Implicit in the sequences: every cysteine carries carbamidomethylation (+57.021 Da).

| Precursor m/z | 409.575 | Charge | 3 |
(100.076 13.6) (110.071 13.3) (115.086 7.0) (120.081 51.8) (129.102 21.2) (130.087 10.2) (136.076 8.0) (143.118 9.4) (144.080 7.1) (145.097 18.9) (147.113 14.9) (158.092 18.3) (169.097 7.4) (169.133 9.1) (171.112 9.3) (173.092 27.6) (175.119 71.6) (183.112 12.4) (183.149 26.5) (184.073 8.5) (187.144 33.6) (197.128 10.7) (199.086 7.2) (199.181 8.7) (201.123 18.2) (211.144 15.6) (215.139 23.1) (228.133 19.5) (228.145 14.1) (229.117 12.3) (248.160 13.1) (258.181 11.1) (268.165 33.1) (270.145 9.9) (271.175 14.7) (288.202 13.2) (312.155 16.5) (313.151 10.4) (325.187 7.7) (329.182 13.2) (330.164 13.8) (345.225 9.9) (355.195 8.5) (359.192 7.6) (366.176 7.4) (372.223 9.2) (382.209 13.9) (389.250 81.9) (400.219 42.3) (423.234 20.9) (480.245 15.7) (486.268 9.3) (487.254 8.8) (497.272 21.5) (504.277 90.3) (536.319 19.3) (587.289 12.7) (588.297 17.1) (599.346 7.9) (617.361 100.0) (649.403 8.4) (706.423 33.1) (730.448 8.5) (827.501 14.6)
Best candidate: ATLNPLIDTIR
Conf.: 99%
Also possible: none close
Modified residues: none | Chemical formula: C54H95N15O17 | Monoisotopic mass: 1225.7030 Da | Matched intensity: 67% | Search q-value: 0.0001 | Protein: Elongation factor 3 (NCU07922, Q7S9Z6) | Protein positions: 134-144 | Organism: Neurospora crassa
Matched peaks:
a2 145.097
y1-NH3 158.092
b2 173.092
y1 175.119
int PL-CO 183.149
int TL-CO 187.144
int TL-H2O 197.128
int ID-CO 201.123
int PL 211.144
int TL 215.139
int LN 228.133
int ID 229.117
a3 258.181
b3-H2O 268.165
y2-NH3 271.175
y2 288.202
int IDT-H2O 312.155
int LNP 325.187
int TLN 329.182
int IDT 330.164
y3-NH3 372.223
b4-H2O 382.209
y3 389.250
b4 400.219
b5-NH3 480.245
y4-H2O 486.268
y4-NH3 487.254
b5 497.272
y4 504.277
y5-H2O 599.346
y5 617.361
y6 730.448
y7 827.501

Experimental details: Species: Neurospora crassa. Sample details: strain: FGSC 2489; genotype: wild type; medium: Vogel's salts, pre-grown on 2% sucrose; treatment: glucomannodextrins; dose: 2 mM; time: 2 minute. Protease: trypsin. The data come from Q Exactive.